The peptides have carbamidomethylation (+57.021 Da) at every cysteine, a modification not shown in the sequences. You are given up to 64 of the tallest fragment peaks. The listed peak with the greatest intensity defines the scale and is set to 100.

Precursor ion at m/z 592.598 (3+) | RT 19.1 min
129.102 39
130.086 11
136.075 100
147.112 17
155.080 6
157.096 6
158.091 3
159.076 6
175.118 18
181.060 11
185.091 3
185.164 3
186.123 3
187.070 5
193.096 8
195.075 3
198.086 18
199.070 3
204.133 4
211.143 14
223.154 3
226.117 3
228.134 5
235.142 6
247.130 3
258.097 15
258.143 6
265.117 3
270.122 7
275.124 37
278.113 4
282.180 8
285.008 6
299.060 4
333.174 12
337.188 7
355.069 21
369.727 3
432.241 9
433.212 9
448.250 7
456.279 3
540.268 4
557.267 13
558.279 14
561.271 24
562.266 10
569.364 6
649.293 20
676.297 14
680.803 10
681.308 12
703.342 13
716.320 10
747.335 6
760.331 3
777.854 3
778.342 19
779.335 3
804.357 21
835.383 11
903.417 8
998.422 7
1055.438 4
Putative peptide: HHPSVYGGYEGCVGEK
Estimated confidence: almost certain
Mods: only the fixed ones; Calculated mass: 1774.7733 Da; Taxon: Phaeodactylum tricornutum; Neutral mass: 1774.772 Da; Residues whose order the peaks leave open: P3-V5, G11-C12, G14-E15
Peak labels:
129.102 39 y1-H2O
130.086 11 y1-NH3
136.075 100 imm Y
147.112 17 y1
155.080 6 unknown
157.096 6 int(VG)
158.091 3 unknown
159.076 6 int(EG-CO)
175.118 18 unknown
181.060 11 unknown
185.091 3 int(PS)
185.164 3 unknown
186.123 3 unknown
187.070 5 int(EG)
193.096 8 unknown
195.075 3 unknown
198.086 18 unknown
199.070 3 unknown
204.133 4 unknown
211.143 14 unknown
223.154 3 unknown
226.117 3 unknown
228.134 5 unknown
235.142 6 unknown
247.130 3 a2
258.097 15 unknown
258.143 6 y2-H2O
265.117 3 unknown
270.122 7 unknown
275.124 37 b2
278.113 4 int(YGG)
282.180 8 unknown
285.008 6 unknown
299.060 4 unknown
333.174 12 y3
337.188 7 unknown
355.069 21 unknown
369.727 3 unknown
432.241 9 y4
433.212 9 unknown
448.250 7 unknown
456.279 3 unknown
540.268 4 b5-H2O
557.267 13 unknown
558.279 14 b5
561.271 24 unknown
562.266 10 unknown
569.364 6 unknown
649.293 20 y6
676.297 14 unknown
680.803 10 unknown
681.308 12 unknown
703.342 13 unknown
716.320 10 unknown
747.335 6 unknown
760.331 3 y7-H2O
777.854 3 unknown
778.342 19 y7
779.335 3 unknown
804.357 21 unknown
835.383 11 b8
903.417 8 unknown
998.422 7 y9
1055.438 4 y10

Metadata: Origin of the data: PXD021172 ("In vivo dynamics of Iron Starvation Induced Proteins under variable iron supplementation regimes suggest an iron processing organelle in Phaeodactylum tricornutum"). Source organism: Phaeodactylum tricornutum. Proteins were proteolysed with trypsin. Instrument: Q Exactive Plus.